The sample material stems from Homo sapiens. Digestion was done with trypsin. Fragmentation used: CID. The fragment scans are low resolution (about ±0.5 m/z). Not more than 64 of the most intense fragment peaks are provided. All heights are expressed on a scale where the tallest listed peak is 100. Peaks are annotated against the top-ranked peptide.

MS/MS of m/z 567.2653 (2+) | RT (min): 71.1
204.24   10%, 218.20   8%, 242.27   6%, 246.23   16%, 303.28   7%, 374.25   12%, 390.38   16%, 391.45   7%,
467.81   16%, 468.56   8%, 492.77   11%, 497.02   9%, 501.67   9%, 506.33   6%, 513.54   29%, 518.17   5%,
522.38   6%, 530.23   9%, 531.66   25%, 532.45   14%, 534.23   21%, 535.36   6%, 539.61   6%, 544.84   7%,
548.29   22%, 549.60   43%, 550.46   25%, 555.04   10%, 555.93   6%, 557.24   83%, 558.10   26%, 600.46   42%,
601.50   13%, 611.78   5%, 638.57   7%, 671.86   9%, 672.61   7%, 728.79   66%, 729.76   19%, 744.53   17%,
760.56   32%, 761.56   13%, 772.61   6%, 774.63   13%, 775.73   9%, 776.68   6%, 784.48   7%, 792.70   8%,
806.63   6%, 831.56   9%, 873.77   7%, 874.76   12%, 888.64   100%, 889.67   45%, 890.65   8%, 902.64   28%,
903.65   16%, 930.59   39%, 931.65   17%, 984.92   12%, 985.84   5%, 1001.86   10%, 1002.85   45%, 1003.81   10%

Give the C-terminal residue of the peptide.
K, that is, lysine.

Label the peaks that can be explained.
204.24	y(2)
218.20	a(2)
246.23	b(2)
303.28	b(3)
374.25	b(4)
390.38	y(3)
506.33	a(5)
534.23	b(5)
535.36	b(5)+i
600.46	y(5)
601.50	y(5)+i
744.53	b(7)
760.56	y(6)
761.56	y(6)+i
831.56	y(7)
888.64	y(8)
889.67	y(8)+i
930.59	b(8)
931.65	b(8)+i

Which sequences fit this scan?
AC[Propionamide]GAC[Carbamidomethyl]PLWGK
How sure: 90%

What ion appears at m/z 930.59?
The peak at m/z 930.59 is the ion b(8), which here means the first 8 residues (ACGACPLW), charge 1+.